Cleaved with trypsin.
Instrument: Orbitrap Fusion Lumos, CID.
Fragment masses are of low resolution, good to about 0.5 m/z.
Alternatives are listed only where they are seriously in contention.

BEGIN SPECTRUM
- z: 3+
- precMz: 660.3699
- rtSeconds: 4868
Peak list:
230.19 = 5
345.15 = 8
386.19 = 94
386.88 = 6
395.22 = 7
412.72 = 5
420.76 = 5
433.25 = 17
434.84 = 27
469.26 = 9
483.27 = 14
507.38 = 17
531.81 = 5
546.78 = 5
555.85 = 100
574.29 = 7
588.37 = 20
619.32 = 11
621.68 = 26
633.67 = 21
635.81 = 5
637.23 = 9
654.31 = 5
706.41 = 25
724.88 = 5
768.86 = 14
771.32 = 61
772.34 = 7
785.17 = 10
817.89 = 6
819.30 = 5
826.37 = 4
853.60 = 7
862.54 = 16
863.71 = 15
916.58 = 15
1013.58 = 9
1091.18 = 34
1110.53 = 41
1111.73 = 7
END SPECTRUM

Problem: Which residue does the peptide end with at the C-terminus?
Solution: K, lysine.

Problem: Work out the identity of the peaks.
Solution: b(1) = 345.15, b(3)-98^2 = 386.19, y(2) = 433.25, b(4)-98^2 = 434.84, b(5)-98^2 = 483.27, y(7)^2 = 507.38, b(6)-98^2 = 531.81, y(8)-18^2 = 546.78, y(8)^2 = 555.85, b(7)-98^2 = 588.37, y(3) = 619.32, b(7)^2 = 637.23, parent-18^3 = 654.31, y(4) = 706.41, b(9)-98^2 = 724.88, y(10)-98^2 = 768.86, b(3)-98 = 771.32, b(3)-98+i = 772.34, y(10)^2 = 817.89, y(5) = 819.30, y(6) = 916.58, y(7) = 1013.58, y(8) = 1110.53, y(8)+i = 1111.73

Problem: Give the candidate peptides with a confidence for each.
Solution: (+229.16)-DK(+229.16)S(+79.97)PPPLSWGK(+229.16)
How sure: secure, 99%